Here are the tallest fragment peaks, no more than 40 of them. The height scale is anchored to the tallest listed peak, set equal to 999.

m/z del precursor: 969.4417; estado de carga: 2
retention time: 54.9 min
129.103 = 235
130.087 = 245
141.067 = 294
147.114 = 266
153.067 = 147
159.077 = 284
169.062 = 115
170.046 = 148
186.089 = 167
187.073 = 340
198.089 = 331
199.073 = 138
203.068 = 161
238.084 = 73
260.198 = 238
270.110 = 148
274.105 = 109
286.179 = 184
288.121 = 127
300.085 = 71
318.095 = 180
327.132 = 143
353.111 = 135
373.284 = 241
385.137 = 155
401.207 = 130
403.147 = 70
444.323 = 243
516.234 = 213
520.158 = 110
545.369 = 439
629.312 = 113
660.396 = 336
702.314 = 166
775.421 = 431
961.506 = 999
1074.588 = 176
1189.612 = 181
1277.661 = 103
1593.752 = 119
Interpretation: GTGQ[Deamidated]SDDSDIWDDTALIK (90%); else GTGQSDDSDIWDDTALIK selected as M+1 (10%)
Precursor error: +7.8 ppm | Intensity explained: 79% | Bond coverage: 12 of 17 | Protein: Survival motor neuron protein (SMN1, Q16637) | Precursor neutral mass: 1936.869 Da | Order taken from the database: G1-T2, G3-Q4, S5-S8
Fragment matches (top candidate):
y1: 147.114
y2: 260.198
y3: 373.284
y4: 444.323
y5: 545.369
y6: 660.396
y7: 775.421
y8: 961.506
y9: 1074.588
y10: 1189.612
y14: 1593.752
b2: 159.077
y1-H2O: 129.103
y1-NH3: 130.087
b2-H2O: 141.067
b3-H2O: 198.089
b4-H2O: 327.132
int. GQ[Deamidated]: 187.073
int. SD: 203.068
int. TGQ[Deamidated]-H2O: 270.110
int. GQ[Deamidated]S: 274.105
int. TAL: 286.179
int. TGQ[Deamidated]: 288.121
int. SDD-H2O: 300.085
int. SDD: 318.095
int. DTAL: 401.207
int. DDTA: 403.147

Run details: The sample originates from Homo sapiens. Proteins were cut into peptides with trypsin. MS/MS fragmentation: HCD.